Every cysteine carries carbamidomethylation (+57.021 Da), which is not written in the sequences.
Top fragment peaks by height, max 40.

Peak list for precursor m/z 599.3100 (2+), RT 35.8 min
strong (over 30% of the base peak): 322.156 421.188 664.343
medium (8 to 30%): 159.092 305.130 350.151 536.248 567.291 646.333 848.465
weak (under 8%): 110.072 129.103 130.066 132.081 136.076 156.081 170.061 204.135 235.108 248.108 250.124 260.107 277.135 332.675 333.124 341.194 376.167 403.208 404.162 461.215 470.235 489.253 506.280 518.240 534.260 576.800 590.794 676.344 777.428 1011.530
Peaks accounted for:
204.135  y2 +GK
341.194  y3 +H
470.235  y4 +E
567.291  y5 +P
664.343  y6 +P
332.675  y6²⁺
777.428  y7 +I
848.465  y8 +A
1011.530  y9 +Y
350.151  b2 +WY
421.188  b3 +A
129.103  y1-H2O
646.333  y6-H2O
322.156  a2
590.794  prec-NH3²⁺
235.108  internal-YA
461.215  internal-PPEH
518.240  internal-PPEHG
110.072  immonium H
136.076  immonium Y
159.092  immonium W
Proposed peptides:
* WYAIPPEHGK (99%)
Modified residues: none
Precursor error: +6.3 ppm
Backbone bonds with an ion: 8 of 9
Neutral mass: 1196.605 Da
Order not shown by the fragments: G9-K10

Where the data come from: Sample species: Homo sapiens. Tandem mass spectra were obtained by HCD.